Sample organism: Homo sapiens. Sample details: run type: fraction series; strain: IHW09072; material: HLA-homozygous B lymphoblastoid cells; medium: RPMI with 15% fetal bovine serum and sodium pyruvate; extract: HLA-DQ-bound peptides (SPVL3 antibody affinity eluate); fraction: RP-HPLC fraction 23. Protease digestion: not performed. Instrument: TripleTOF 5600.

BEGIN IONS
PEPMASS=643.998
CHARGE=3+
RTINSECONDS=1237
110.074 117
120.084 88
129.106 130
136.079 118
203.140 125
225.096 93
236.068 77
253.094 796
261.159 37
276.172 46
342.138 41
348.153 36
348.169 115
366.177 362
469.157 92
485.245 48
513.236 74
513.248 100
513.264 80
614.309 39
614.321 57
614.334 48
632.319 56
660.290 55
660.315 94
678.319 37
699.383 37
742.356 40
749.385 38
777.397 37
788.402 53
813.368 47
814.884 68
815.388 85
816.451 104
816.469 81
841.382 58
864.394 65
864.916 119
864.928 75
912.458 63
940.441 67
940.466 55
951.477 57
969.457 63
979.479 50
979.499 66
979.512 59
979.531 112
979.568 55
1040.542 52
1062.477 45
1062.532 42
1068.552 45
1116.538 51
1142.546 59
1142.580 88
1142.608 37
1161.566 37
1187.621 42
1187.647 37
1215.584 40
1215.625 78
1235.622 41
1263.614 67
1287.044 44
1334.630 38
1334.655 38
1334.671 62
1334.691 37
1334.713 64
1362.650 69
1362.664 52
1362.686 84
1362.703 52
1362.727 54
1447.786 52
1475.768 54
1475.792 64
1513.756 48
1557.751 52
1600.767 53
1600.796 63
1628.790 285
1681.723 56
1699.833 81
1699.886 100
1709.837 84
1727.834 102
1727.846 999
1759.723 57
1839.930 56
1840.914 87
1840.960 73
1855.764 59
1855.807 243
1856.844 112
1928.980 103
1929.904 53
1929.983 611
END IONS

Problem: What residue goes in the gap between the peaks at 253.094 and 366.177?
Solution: The spacing comes out at 113.083. That corresponds to leucine or isoleucine (L/I), residue mass 113.084.

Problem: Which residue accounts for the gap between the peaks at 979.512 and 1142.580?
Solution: Taking the difference yields 163.068, in agreement with tyrosine (Y), residue mass 163.063.

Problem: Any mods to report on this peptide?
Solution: No, none.

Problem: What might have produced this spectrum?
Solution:
- DHLFFKYYGTREAVIA, 99%

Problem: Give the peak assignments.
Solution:
110.07,immonium H
203.14,y2
225.10,a2
253.09,b2
261.16,internal-LF
276.17,internal-FK
348.17,b3-H2O
366.18,b3
513.25,b4
632.32,a5
660.32,b5
788.40,b6
814.88,b13²⁺
815.39,b13²⁺ 13C
816.45,y8
912.46,b15-NH3²⁺
951.48,b7
979.51,y9
1142.58,y10
1557.75,b12
1600.80,a13
1628.79,b13
1709.84,b14-H2O
1727.85,b14
1840.96,b15
1929.98,parent

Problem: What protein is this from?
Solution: Disintegrin and metalloproteinase domain-containing protein 10 (ADAM10, O14672), residues 229 to 244.

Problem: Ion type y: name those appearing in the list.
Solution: y2, y8, y9 and y10.

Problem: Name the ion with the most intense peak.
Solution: m/z 1727.846, ion b14, the first 14 residues (DHLFFKYYGTREAV), charge 1+.

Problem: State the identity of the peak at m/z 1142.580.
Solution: The ion at m/z 1142.580 is y10, corresponding to the last 10 residues (YYGTREAVIA), charge 1+.